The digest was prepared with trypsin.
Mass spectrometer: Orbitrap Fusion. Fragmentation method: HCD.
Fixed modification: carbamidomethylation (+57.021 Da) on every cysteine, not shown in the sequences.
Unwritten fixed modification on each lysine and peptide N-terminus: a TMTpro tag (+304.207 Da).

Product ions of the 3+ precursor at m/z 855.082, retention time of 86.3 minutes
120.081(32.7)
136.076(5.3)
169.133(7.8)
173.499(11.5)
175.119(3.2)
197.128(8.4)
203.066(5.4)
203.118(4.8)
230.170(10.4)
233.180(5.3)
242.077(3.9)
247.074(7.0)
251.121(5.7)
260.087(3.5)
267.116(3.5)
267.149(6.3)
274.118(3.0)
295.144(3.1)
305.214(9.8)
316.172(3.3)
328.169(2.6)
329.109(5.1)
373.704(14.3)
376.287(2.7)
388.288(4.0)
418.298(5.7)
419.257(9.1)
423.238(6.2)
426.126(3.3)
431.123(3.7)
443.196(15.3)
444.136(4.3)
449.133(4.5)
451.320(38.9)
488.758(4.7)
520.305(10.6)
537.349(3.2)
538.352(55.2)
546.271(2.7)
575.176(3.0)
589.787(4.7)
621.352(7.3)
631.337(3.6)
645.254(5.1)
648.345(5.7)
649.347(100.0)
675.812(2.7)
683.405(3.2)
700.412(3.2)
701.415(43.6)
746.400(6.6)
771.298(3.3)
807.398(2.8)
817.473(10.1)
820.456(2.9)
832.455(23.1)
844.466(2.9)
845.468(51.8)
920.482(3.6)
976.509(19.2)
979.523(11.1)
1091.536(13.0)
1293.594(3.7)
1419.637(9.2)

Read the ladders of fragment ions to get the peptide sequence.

The precursor at m/z 855.082 with charge 3+ has a neutral mass of 2562.224 Da.

In the y series, reading runs from the C-terminus and begins at water plus a proton (19.018):
y1 451.320: +432.302 = K(+304.21)
y2 538.352: +87.032 = S
y3 701.415: +163.063 = Y
y4 832.455: +131.040 = M
y5 979.523: +147.068 = F
Taking the last y ion from MH+ leaves 1583.71 = an unresolved gap

b series | from N-terminus | start H+ (1.007):
b1 419.257: +418.250 = N with the terminal +304.21
b2 520.305: +101.048 = T
b3 649.347: +129.042 = E
b4 746.400: +97.053 = P
b5 845.468: +99.068 = V
b6 976.509: +131.041 = M
b7 1091.536: +115.027 = D
b9 1293.594: +202.058 = a mass that would fit A + M, or D + S

Between the cleavages of b 1293.594 and y 979.523, by the precursor mass: 291.12 = a mass that would fit Q + Y

The steps fix NTEPVMD(202.058 Da)(291.12 Da)FMYSK, where a mass stands for residues that they leave open.

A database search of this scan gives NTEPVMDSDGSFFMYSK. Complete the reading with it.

Gap 202.058 -> SD (202.059)
Gap 291.12 -> GSF (291.122)
Peptide mass: 2562.227 Da (calculated).

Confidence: confident
Peaks accounted for: immonium F 120.081 | immonium Y 136.076 | PV-CO internal 169.133 | PV internal 197.128 | DS internal 203.066 | SDG-H2O internal 242.077 | MD internal 247.074 | SDG internal 260.087 | FF-CO internal 267.149 | FF internal 295.144 | intact tag 305.214 | PVM internal 328.169 | b1 419.257 | PVMD internal 443.196 | MDSD internal 449.133 | y1 451.320 | b2 520.305 | y2 538.352 | a3 621.352 | b3-H2O 631.337 | PVMDSD internal 645.254 | b3 649.347 | y3-H2O 683.405 | y3 701.415 | b4 746.400 | a5 817.473 | y4 832.455 | b5 845.468 | b6 976.509 | y5 979.523 | b7 1091.536 | b9 1293.594 | b11-H2O 1419.637